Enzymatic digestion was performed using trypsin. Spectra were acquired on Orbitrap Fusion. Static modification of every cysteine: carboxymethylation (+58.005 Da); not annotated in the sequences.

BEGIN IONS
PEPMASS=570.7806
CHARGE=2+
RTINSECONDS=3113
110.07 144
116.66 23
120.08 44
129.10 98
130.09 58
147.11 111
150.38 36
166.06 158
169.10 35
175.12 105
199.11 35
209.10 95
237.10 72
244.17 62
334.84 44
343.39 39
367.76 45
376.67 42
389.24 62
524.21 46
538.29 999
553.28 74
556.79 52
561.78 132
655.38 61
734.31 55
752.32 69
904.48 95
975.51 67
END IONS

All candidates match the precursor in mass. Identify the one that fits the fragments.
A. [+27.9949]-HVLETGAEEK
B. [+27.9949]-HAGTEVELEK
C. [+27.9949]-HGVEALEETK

B = [+27.9949]-HAGTEVELEK. A count of matched b and y ions gives 3 for A, 8 for B and 3 for C.

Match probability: 85%
What each peak is: [(147.11, "y1"), (389.24, "y3"), (904.48, "y8"), (975.51, "y9"), (166.06, "b1"), (237.10, "b2"), (524.21, "b5"), (752.32, "b7"), (129.10, "y1-H2O"), (130.09, "y1-NH3"), (734.31, "b7-H2O"), (209.10, "a2"), (561.78, "precursor-H2O^2+"), (110.07, "immonium H")]